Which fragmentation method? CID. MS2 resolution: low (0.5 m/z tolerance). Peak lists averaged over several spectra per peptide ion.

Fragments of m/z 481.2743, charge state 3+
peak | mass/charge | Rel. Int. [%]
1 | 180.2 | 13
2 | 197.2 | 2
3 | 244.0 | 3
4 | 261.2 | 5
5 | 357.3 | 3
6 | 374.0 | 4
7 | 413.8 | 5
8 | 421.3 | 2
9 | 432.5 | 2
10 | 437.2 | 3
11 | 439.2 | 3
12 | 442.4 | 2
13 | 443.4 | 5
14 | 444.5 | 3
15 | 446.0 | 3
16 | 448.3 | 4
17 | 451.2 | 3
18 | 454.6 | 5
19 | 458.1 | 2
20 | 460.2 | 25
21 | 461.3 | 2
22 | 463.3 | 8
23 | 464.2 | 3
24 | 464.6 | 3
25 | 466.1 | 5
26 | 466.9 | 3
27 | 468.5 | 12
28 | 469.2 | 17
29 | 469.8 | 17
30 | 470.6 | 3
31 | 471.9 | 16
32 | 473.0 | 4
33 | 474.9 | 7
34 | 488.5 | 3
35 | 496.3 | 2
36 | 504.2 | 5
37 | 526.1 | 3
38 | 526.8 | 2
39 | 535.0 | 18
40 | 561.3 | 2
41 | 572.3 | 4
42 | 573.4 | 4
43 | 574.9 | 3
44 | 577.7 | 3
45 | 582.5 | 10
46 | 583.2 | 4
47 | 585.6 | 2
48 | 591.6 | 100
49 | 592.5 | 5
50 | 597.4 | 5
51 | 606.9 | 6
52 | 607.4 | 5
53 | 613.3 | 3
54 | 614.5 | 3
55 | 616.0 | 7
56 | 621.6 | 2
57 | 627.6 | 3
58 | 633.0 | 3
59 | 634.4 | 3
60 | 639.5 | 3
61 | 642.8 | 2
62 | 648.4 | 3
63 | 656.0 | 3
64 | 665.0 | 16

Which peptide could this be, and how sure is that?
{"LM[+15.9949]LLETQHSLLK": "99%"}

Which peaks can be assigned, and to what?
y(4) = 460.2, y(5) = 597.4, y(9)^2 = 535.0, y(10)^2 = 591.6, y(11)^2 = 665.0, y(10)-H2O^2 = 582.5, b(4)-H2O or y(8)-H2O^2 = 469.2, y(4) isotope = 461.3

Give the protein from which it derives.
Uncharacterized RNA-binding protein C902.04 (SPBC902.04, Q9USP9), residues 417 to 428.

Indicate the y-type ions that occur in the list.
y4, y5, y9, y10 and y11.

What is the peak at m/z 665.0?
The peak at m/z 665.0 is the ion y(11)^2, which here means the last 11 residues (MLLETQHSLLK), charge 2+.